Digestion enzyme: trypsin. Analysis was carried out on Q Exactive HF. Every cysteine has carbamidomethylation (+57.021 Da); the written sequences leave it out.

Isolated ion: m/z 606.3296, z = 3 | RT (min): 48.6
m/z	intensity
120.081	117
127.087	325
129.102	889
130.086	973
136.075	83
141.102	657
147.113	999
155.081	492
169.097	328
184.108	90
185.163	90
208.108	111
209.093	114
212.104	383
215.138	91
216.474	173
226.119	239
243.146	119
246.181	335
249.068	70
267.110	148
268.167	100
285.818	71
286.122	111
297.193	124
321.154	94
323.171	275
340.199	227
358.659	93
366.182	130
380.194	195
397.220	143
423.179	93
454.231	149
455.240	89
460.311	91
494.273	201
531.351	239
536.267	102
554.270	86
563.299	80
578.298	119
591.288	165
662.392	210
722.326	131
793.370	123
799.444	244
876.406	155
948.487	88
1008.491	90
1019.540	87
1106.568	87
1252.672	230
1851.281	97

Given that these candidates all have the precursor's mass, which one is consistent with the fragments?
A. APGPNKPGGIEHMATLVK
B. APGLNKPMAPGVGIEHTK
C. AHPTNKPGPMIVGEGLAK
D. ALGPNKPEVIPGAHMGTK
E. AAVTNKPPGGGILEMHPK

APGPNKPGGIEHMATLVK, choice A.

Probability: 0.99
Peak annotations:
y1	147.113
y1-NH3	130.086
y1-H2O	129.102
a2	141.102
int(PG)	155.081
int(PN)	212.104
y2	246.181
b2	169.097
int(PG-CO)	127.087
b4	323.171
y7	799.444
b3	226.119
y5	531.351
y12	1252.672
int(PNK)	340.199
y6	662.392
int(PGPNK)	494.273
b9-NH3^2	380.194
int(PGGIEH)	591.288
int(PGGIE)	454.231
int(EH)	267.110
int(GPNK)	397.220
b12^2	578.298
int(NK)	243.146
b3-H2O	208.108
int(TL)	215.138
y4	460.311
int(PN-CO)	184.108